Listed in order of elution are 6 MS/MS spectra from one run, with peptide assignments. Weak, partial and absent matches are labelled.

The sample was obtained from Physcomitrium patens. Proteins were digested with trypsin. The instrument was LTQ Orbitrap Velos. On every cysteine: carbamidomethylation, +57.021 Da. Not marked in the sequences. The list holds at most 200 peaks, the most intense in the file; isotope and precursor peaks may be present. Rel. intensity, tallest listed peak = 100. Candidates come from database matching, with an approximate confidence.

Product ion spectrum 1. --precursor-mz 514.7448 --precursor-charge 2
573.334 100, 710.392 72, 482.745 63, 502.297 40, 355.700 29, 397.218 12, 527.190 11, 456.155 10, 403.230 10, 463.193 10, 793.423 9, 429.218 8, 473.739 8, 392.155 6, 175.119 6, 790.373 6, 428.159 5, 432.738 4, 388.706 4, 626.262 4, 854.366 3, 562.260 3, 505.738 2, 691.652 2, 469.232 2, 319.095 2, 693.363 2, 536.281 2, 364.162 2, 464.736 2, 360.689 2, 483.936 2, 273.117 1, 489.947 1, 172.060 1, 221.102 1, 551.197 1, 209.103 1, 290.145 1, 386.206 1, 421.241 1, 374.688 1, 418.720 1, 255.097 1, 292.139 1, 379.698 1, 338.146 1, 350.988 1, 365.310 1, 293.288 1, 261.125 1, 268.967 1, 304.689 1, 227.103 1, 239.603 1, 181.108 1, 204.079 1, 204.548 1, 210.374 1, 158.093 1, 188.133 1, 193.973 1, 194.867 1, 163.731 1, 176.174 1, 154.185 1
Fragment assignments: {"175.119": "y1", "290.145": "y2", "403.230": "y3", "502.297": "y4", "710.392": "y6", "355.700": "y6^2", "319.095": "b2", "527.190": "b4", "626.262": "b5", "854.366": "b7", "158.093": "y1-NH3", "273.117": "y2-NH3", "386.206": "y3-NH3", "693.363": "y6-NH3", "463.193": "b4-CH4SO", "255.097": "b4-H2O^2", "562.260": "b5-CH4SO", "790.373": "b7-CH4SO", "482.745": "p-CH4SO^2", "505.738": "p-H2O^2", "181.108": "int AH-CO", "209.103": "int AH", "338.146": "int EAH"}
Possible peptides:
- [+42.0106]-M[+15.9949]EAHVLDR: medium

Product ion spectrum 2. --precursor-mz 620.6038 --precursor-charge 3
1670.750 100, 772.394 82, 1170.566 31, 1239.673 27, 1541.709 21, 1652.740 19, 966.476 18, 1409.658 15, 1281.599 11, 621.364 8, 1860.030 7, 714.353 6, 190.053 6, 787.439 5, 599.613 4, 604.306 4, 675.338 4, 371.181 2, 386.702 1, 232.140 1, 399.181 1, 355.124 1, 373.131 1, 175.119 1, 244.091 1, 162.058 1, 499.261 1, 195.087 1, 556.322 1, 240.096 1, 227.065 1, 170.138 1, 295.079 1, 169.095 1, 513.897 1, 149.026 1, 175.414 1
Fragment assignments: {"175.119": "y1", "232.140": "y2", "604.306": "y6", "675.338": "y7", "772.394": "y8", "386.702": "y8^2", "966.476": "y10", "1170.566": "y12", "1541.709": "y15", "1670.750": "y16", "190.053": "b1", "1281.599": "y13-NH3", "1409.658": "y14-NH3", "1652.740": "y16-H2O", "162.058": "a1", "195.087": "int GH", "244.091": "int DQ", "399.181": "int GFGH"}
Possible peptides:
- [+42.0106]-M[+15.9949]EDQQGFGHPATAAEGR: high
Modifications: acetylation on the N-terminus and oxidation on M1
Monoisotopic mass: 1858.7904 Da
Intensity explained: 83%
Backbone bonds with an ion: 9 of 16

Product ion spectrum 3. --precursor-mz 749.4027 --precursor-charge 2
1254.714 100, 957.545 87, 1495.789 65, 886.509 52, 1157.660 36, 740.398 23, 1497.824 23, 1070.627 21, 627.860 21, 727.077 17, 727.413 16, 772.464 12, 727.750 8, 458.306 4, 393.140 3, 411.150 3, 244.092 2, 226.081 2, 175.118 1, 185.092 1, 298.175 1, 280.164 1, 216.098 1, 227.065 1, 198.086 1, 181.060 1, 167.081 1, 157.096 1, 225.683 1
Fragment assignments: {"175.118": "y1", "458.306": "y4", "772.464": "y7", "886.509": "y8", "957.545": "y9", "1070.627": "y10", "1157.660": "y11", "1254.714": "y12", "627.860": "y12^2", "244.092": "b2", "226.081": "b2-H2O", "227.065": "b2-NH3", "411.150": "b4-NH3", "216.098": "a2", "740.398": "p-H2O^2", "157.096": "int PS-CO", "167.081": "int PS-H2O", "185.092": "int PS", "280.164": "int PSL-H2O", "298.175": "int PSL"}
Possible peptides:
- QDPSLANSNIALVR: high
Modifications: none
Monoisotopic mass: 1496.7947 Da
Intensity explained: 74%
Backbone bonds with an ion: 8 of 13

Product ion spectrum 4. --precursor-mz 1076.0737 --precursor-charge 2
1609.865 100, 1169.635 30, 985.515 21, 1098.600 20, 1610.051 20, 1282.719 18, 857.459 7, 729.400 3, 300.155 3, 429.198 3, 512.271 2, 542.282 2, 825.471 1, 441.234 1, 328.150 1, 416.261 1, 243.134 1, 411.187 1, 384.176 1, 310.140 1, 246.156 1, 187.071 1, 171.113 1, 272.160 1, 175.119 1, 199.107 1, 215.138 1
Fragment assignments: {"175.119": "y1", "246.156": "y2", "416.261": "y4", "729.400": "y7", "857.459": "y8", "985.515": "y9", "1098.600": "y10", "1169.635": "y11", "1282.719": "y12", "1609.865": "y15", "171.113": "b2", "300.155": "b3", "542.282": "b5", "272.160": "a3", "187.071": "int GE", "199.107": "int PT", "215.138": "int EL-CO", "243.134": "int EL", "310.140": "int EPT-H2O", "328.150": "int EPT", "429.198": "int GELE", "441.234": "int LEPT", "512.271": "int PTELA"}
Possible peptides:
- IGELEPTELAIQQNAQGLAR: fairly high
Modifications: none
Monoisotopic mass: 2150.1331 Da
Intensity explained: 90%
Backbone bonds with an ion: 12 of 19

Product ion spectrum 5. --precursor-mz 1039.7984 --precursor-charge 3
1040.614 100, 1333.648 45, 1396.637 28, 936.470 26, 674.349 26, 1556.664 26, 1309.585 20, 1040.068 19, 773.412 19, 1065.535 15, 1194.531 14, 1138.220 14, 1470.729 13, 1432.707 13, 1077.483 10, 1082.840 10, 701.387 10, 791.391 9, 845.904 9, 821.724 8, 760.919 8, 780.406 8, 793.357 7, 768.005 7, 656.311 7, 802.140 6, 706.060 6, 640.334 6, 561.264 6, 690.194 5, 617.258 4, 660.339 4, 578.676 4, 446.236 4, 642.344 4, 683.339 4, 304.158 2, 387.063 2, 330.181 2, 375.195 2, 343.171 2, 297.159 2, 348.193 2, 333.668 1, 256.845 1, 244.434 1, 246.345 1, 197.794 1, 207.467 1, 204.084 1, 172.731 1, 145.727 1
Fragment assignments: {"304.158": "y2", "375.195": "y3", "446.236": "y4", "561.264": "y5", "674.349": "y6", "773.412": "y7", "936.470": "y8", "1065.535": "y9", "1309.585": "y11", "1396.637": "y12", "1556.664": "y13", "348.193": "b3", "1333.648": "b13", "1432.707": "b14", "330.181": "b3-H2O"}
Possible peptides:
- VTFLDGETGAENVVECSDEEYVLDAAER: high
Modifications: only the fixed ones
Monoisotopic mass: 3116.3768 Da
Intensity explained: 43%
Backbone bonds with an ion: 14 of 27

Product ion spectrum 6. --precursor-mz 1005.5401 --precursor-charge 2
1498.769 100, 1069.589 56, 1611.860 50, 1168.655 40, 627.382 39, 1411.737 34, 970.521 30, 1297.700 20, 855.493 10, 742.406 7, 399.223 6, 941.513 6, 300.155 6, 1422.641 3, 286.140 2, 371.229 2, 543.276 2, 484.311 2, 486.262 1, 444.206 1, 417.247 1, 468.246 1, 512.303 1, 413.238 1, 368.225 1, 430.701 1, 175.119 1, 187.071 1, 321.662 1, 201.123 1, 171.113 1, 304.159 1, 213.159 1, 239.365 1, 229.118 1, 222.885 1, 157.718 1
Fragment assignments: {"175.119": "y1", "304.159": "y2", "417.247": "y3", "627.382": "y5", "742.406": "y6", "855.493": "y7", "970.521": "y8", "1069.589": "y9", "1168.655": "y10", "1297.700": "y11", "1411.737": "y12", "1498.769": "y13", "1611.860": "y14", "171.113": "b2", "300.155": "b3", "399.223": "b4", "512.303": "b5", "371.229": "a4", "484.311": "a5", "187.071": "int GE", "201.123": "int LS", "213.159": "int VL", "229.118": "int EV", "286.140": "int GEV", "444.206": "int LSNE"}
Possible peptides:
- IGEVLSNEVVDLDPILER: high
Modifications: none
Monoisotopic mass: 2009.0681 Da
Intensity explained: 96%
Backbone bonds with an ion: 15 of 17